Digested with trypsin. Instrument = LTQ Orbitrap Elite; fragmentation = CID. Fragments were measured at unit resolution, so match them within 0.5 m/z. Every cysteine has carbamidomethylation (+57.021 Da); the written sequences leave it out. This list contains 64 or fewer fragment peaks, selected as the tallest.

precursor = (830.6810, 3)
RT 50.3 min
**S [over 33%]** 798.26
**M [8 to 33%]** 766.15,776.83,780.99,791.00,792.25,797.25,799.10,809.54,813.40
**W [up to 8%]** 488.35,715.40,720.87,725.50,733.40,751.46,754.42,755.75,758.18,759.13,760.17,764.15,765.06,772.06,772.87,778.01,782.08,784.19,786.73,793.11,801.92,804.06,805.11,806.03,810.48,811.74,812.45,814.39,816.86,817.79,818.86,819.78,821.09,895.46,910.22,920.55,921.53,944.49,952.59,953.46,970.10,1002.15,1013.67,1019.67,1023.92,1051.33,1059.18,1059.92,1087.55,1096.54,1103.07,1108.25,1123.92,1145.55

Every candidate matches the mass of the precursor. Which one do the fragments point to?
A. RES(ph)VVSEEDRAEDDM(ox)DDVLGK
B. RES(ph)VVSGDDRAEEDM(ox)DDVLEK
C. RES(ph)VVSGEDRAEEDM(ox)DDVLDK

B, sequence RES(ph)VVSGDDRAEEDM(ox)DDVLEK. Series b and y, matched ions: 9 for A, 14 for B and 5 for C.

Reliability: 90%
Alternative assignments: RESVVS(ph)GDDRAEEDM(ox)DDVLEK (10%)
Fragment annotation, taking the likeliest candidate: y4 = 488.35, y13++ = 791.00, y16++ = 920.55, y17++ = 970.10, y19++ = 1103.07, b8 = 910.22, b14++ = 813.40, b8-H3PO4 = 812.45, prec-H3PO4+++ = 798.26